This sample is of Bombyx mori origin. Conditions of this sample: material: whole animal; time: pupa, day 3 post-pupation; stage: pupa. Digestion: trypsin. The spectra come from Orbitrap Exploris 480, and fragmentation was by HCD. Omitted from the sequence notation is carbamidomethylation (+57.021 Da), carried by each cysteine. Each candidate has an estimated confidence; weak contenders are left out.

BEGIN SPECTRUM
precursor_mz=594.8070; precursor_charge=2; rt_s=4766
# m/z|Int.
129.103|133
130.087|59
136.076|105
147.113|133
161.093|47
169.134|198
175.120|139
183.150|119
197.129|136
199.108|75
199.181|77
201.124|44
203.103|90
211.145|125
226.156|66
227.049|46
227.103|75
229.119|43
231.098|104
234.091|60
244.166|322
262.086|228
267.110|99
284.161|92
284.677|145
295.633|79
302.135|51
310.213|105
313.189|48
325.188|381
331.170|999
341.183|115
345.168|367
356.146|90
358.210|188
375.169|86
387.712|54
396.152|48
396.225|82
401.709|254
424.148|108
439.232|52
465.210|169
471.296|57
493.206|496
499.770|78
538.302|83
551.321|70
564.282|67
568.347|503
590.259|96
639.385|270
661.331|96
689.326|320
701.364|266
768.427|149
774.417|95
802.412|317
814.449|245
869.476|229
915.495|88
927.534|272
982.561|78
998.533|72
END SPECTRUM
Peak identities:
mz,ion
175.120,y1
439.232,y3
538.302,y4
701.364,y5
814.449,y6
927.534,y7
262.086,b2
375.169,b3
234.091,a2
136.076,imm. Y
Top candidate: TCLLYVYTR
ID confidence: 99%
Close rivals: -
Modifications: only the fixed ones
Formula: C54H85N13O15S
Error: -1.2 ppm
Explained intensity: 15%
Bonds covered: 6 of 8
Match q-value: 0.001
Protein match: Ras-like GTP-binding protein RhoL (A0A8R2AHH7)
Organism: Bombyx mori
Observed mass: 1187.599 Da
Residues the ladder does not order: T1-C2, Y7-T8